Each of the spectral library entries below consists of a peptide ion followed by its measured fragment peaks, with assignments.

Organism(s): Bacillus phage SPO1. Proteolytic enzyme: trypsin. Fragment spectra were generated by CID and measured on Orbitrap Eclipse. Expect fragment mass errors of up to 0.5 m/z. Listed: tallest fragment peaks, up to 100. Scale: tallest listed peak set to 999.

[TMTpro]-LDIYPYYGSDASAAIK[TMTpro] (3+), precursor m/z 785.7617
388.16 11
418.22 11
450.06 17
451.19 541 y(1)
452.20 137 y(1) isotope
453.38 12
546.24 11
550.26 11
560.00 12
563.68 15
564.26 262 y(2)
565.18 91 y(2) isotope
566.30 28
617.28 53 y(3)-H2O
634.01 12
635.21 160
636.30 49
645.71 30
663.56 12
675.34 13
680.49 10
682.96 23
683.95 17
687.12 11
689.08 20
692.84 10
695.51 17
706.41 40 y(4)
719.83 20
722.07 94
723.14 13
737.22 27 b(10)-H2O(2+)
742.04 24
745.87 24
746.70 52
750.52 20
752.60 27
753.85 34
754.93 14
756.91 12
757.88 13
760.85 21
761.59 19
764.09 15
765.00 22
767.90 58
770.62 22
772.42 14
773.66 25
774.65 17
776.51 11
777.14 13
793.17 13
794.36 15
809.15 98
810.18 41
811.08 20
816.22 20
816.88 40
825.30 49 b(12)(2+)
826.12 47
841.11 11
842.14 14
843.43 11
847.60 11
852.10 440 b(13)-H2O(2+)
853.34 19
861.01 108 b(13)(2+)
862.09 10
865.26 10
887.62 39
896.59 913 b(14)(2+)
897.73 71
938.95 17
942.50 10
944.10 16
944.66 13
953.22 999 b(15)(2+)
954.58 53
983.10 12
984.24 19
995.16 12
996.01 17
1014.07 15
1014.82 19
1060.58 14
1069.08 14
1070.29 33
1071.36 10
1232.27 14
1233.34 28
Chance of being right: 99%

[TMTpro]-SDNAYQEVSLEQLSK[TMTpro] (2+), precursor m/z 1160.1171
451.17 260 y(1)
507.04 267 b(2)
508.22 66 b(2) isotope
538.09 334 y(2)
539.01 104 y(2) isotope
621.12 116 b(3)
651.09 261 y(3)
652.13 82 y(3) isotope
652.73 77
664.07 84 a(4)
665.22 78
692.14 292 b(4)
702.33 62
717.83 277
720.36 67
762.18 121 y(4)-NH3
763.02 57 y(4)-NH3 isotope
771.49 72
774.25 183
779.10 298 y(4)
780.17 271
806.60 100
839.46 202
840.95 102
854.96 199 b(5)
856.06 305
857.03 93
873.29 70
886.83 73
890.25 67 y(5)-H2O
891.09 75
908.18 315 y(5)
909.20 215 y(5) isotope
967.06 71
983.00 229 b(6)
984.24 217
1008.58 90
1021.16 70 y(6)
1022.00 128
1022.91 65
1044.26 77
1051.20 57
1108.33 538 y(7)
1109.42 999
1110.59 85
1112.10 446 b(7)
1113.03 275 b(7) isotope
1113.67 89
1114.21 96
1124.49 62
1142.61 69
1143.89 63
1195.24 60
1207.26 215 y(8)
1208.32 190 y(8) isotope
1211.24 485 b(8)
1212.24 580
1213.03 69
1213.61 115
1281.81 68
1298.20 73 b(9)
1299.24 169
1300.06 62
1319.35 63 y(9)-NH3
1336.44 146 y(9)
1337.43 171
1338.42 144
1365.88 62
1393.39 164 b(10)-H2O
1394.32 358 b(10)-NH3
1395.46 56 b(10)-NH3 isotope
1412.37 149
1446.43 69 y(10)-H2O
1447.48 72 y(10)-NH3
1448.34 74 y(10)-NH3 isotope
1464.37 141 y(10)
1465.45 286
1466.26 61
1540.23 153
1541.32 487
1542.31 73
1627.17 56
1628.45 259
1629.46 92
1652.02 89
1668.44 70 b(12)
1669.25 179
1670.38 100
1699.07 151
1764.33 91
1781.31 67
1782.33 426
1783.38 94
1812.51 63 y(13)
1813.42 351
1814.37 158
1851.36 169
1869.37 115
1870.38 89
1928.40 58
Chance of being right: 99%

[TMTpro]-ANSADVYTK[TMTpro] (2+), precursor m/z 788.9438
230.16 14
305.16 46
376.11 48 b(1)
388.25 28
417.00 17
419.51 10
451.15 136 y(1)
490.11 52 b(2)
502.93 12
508.32 12
552.15 161 y(2)
553.32 14 y(2) isotope
559.03 19
567.00 28
577.02 59 b(3)
593.15 11
604.84 11
622.73 101
623.75 11
630.82 14
648.06 78 b(4)
649.03 15 b(4) isotope
654.00 11
666.17 12
694.87 12
706.18 14
715.00 192 y(3)
716.11 57 y(3) isotope
718.64 13
724.61 12
734.99 52
736.20 12
744.52 12
745.98 16
748.37 12
756.62 999
757.48 126
757.99 14
759.34 13
762.03 26
763.23 326 b(5)
764.19 39 b(5) isotope
765.70 12
766.55 26
767.27 29
770.70 26
771.34 84
779.70 136 prec-H2O(2+)
780.77 27
781.36 15
782.06 11
814.24 241 y(4)
815.15 22 y(4) isotope
834.23 16
862.00 178 b(6)
862.95 32 b(6) isotope
911.26 12
929.29 80 y(5)
966.78 13
968.33 15
997.43 14
999.60 11
1000.32 49 y(6)
1001.34 19 y(6) isotope
1010.34 58
1025.24 98 b(7)
1026.29 24 b(7) isotope
1087.19 48 y(7)
1091.60 11
1104.15 16
1108.24 21 b(8)-H2O
1108.98 20
1126.09 83 b(8)
1126.83 30
1143.27 11
1165.44 12
1201.39 105 y(8)
1202.31 29 y(8) isotope
1203.21 17
1272.27 44
1273.39 17
1329.33 12
1344.33 50
1345.24 16
1347.38 57
1348.34 37
1358.37 26
1404.19 48
1405.43 12
1415.38 47
1416.45 287
1417.38 87
1418.33 109
1419.46 174
1420.52 125
1421.49 283
1422.51 232
1423.35 20
1423.87 31
1445.34 14
Chance of being right: 99%